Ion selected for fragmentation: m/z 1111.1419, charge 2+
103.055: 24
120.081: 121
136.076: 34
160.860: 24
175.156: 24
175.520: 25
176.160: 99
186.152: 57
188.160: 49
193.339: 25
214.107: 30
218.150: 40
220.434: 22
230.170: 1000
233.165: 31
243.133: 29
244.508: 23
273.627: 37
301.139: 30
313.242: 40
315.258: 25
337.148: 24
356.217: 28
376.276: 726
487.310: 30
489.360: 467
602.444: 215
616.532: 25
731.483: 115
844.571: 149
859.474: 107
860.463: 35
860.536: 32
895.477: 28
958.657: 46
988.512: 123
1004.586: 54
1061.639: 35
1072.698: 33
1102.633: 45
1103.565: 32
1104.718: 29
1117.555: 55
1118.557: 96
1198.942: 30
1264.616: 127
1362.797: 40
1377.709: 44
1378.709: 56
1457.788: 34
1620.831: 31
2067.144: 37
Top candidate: [TMT6plex]-LSSNK[Succinyl]EEFILEILK[TMT6plex]
Assignment confidence: 0.90
Also possible: nothing close
Modified residues: a TMT 6/10/11-plex tag on the N-terminus, succinylation on K5 and a TMT 6/10/11-plex tag on K14; Precursor error: +1.5 ppm; Cleavages seen: 9 of 13; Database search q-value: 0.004; Species: Mus musculus; Observed mass: 2220.269 Da
Fragment ions: 376.276 y1 +K[TMT6plex]; 489.360 y2 +L; 602.444 y3 +I; 731.483 y4 +E; 844.571 y5 +L; 1104.718 y7 +FI; 1362.797 y9 +EE; 859.474 b5; 988.512 b6 +E; 1117.555 b7 +E; 1264.616 b8 +F; 1377.709 b9 +I; 315.258 a1; 1102.633 prec-NH3++; 243.133 internal LE; 356.217 internal ILE; 120.081 imm F; 230.170 intact tag; 1378.709 b9 M+1

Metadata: The origin of the sample is Mus musculus. Sample conditions: strain: C57BL/6 background; material: tibialis anterior muscle; health: mixed: healthy and Duchenne muscular dystrophy models; time: 80 weeks of age; multiplexed genotypes: wild type, mdx, mdx52 (3 mice each); fraction: IEF fraction 26. Digestion enzyme: trypsin. Fragment spectra were generated by HCD and measured on Q Exactive.